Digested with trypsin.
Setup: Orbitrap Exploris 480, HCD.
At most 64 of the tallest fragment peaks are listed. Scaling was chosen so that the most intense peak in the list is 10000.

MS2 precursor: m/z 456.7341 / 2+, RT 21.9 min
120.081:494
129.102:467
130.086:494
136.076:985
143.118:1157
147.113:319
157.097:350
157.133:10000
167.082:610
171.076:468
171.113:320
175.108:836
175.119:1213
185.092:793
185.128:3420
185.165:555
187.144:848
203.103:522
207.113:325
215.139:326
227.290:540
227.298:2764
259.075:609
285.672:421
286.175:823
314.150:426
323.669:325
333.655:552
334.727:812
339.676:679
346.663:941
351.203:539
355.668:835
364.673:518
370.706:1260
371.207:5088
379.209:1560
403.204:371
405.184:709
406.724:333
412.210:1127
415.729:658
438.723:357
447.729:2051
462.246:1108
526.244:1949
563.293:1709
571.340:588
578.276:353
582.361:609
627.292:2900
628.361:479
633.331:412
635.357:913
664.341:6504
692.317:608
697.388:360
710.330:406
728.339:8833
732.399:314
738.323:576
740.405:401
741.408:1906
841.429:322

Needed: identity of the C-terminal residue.
Arginine, R.

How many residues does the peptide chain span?
Peptide length = 8 residues.

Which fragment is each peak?
| m/z | ion |
|---|---|
| 175.119 | y1 |
| 379.209 | y3 |
| 526.244 | y4 |
| 627.292 | y5 |
| 314.150 | y5++ |
| 728.339 | y6 |
| 364.673 | y6++ |
| 841.429 | y7 |
| 185.128 | b2 |
| 286.175 | b3 |
| 462.246 | y4-CH4SO |
| 563.293 | y5-CH4SO |
| 664.341 | y6-CH4SO |
| 710.330 | y6-H2O |
| 355.668 | y6-H2O++ |
| 412.210 | y7-H2O++ |
| 157.133 | a2 |
| 447.729 | precursor-H2O++ |
| 175.108 | int(TT-CO) |
| 185.092 | int(TT-H2O) |
| 187.144 | int(LT-CO) |
| 203.103 | int(TT) |
| 215.139 | int(LT) |
| 120.081 | imm F |

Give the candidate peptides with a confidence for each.
- ALTTM[+15.9949]GFR: 0.99

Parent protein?
Sorcin (SRI, P30626), residues 128 to 135.

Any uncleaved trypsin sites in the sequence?
Count: 0.

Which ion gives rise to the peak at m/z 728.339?
m/z 728.339 = y6; the last 6 residues (TTMGFR), charge 1+.